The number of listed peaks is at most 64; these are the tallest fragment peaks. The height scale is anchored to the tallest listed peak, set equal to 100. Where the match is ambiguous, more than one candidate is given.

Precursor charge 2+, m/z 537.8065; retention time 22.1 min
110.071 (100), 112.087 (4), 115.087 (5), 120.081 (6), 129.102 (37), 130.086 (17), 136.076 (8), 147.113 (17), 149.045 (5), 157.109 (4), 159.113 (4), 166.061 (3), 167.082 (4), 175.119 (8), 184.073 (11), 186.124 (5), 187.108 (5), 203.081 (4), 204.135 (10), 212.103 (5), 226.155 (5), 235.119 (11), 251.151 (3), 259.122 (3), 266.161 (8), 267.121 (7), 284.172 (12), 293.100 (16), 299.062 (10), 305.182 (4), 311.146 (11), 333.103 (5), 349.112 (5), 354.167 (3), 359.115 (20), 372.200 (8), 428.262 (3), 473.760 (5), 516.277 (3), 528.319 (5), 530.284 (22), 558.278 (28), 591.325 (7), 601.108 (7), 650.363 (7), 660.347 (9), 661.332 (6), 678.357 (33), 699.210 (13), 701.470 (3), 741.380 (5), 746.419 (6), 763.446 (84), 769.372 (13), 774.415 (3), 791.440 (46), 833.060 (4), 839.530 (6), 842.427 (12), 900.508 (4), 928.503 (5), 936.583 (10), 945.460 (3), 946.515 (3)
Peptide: RTAVYSLHK - 99%
Molecular formula: C48H79N15O13
Share of listed intensity explained: 55%
Backbone bonds with an ion: 6 of 8
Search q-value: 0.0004
From protein: rRNA N(6)-adenosine-methyltransferase METTL5 (METTL5, Q9NRN9)
Species: Homo sapiens
Order taken from the database: R1-A3
Annotated peaks: 147.113 -> y1+; 284.172 -> y2+; 746.419 -> y6+; 428.262 -> b4+; 591.325 -> b5+; 678.357 -> b6+; 791.440 -> b7+; 928.503 -> b8+; 129.102 -> y1-H2O+; 130.086 -> y1-NH3+; 266.161 -> y2-H2O+; 660.347 -> b6-H2O+; 661.332 -> b6-NH3+; 774.415 -> b7-NH3+; 650.363 -> a6+; 763.446 -> a7+; 900.508 -> a8+; 110.071 -> imm. H; 112.087 -> imm. R-NH3; 136.076 -> imm. Y
Apparently also in the isolation window: RTNWPNTGK, 2+, precursor 537.28. Ions: 204.135 -> y2+; 305.182 -> y3+; 372.200 -> b3+; 516.277 -> y5+; 558.278 -> b4+; 769.372 -> b6+

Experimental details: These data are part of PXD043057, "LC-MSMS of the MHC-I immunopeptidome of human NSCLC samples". Taxonomy: Homo sapiens. Sample conditions: material: lung tumor tissue; clinical group: non-small cell lung carcinoma; extract: MHC class I immunoprecipitation (W6/32), eluted peptides. No protease digestion was performed before the peptides were measured. Mass spectrometer used: orbitrap.